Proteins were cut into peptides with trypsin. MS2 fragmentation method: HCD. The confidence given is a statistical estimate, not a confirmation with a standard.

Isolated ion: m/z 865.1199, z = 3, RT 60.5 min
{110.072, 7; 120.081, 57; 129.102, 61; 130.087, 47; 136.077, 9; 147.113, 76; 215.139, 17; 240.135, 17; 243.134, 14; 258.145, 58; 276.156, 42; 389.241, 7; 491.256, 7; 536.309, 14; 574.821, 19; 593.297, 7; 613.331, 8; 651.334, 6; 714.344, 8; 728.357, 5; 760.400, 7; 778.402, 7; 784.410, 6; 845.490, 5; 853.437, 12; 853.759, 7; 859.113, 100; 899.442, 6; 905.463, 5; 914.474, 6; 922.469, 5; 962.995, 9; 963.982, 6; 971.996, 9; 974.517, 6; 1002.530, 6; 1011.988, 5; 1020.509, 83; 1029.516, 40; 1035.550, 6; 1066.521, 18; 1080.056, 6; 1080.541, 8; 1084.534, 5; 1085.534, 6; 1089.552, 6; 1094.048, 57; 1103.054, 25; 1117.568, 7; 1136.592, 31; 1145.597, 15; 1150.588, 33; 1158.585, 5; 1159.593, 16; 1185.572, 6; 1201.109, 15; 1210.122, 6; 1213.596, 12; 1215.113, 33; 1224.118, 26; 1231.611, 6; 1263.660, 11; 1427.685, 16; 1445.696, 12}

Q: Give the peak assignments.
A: y1 +K 147.113, y2 +E 276.156, y3 +I 389.241, y4 +F 536.309, y5 +D 651.334, y7 +RD 922.469, y8 +L 1035.550, y9++ +L 574.821, y10 +D 1263.660, y20+++ 784.410, b2 +LE 243.134, b6 714.344, b18++ 1029.516, b19++ +F 1103.054, b20++ +I 1159.593, b21++ +E 1224.118, y1-H2O 129.102, y1-NH3 130.087, y2-H2O 258.145, b19-H2O++ 1094.048, b20-H2O++ 1150.588, b21-H2O++ 1215.113, a2 215.139, precursor-H2O+++ 859.113, immonium F 120.081

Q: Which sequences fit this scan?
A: LEGEREVTLGFVDLLRDDFIEK
Match probability: 0.99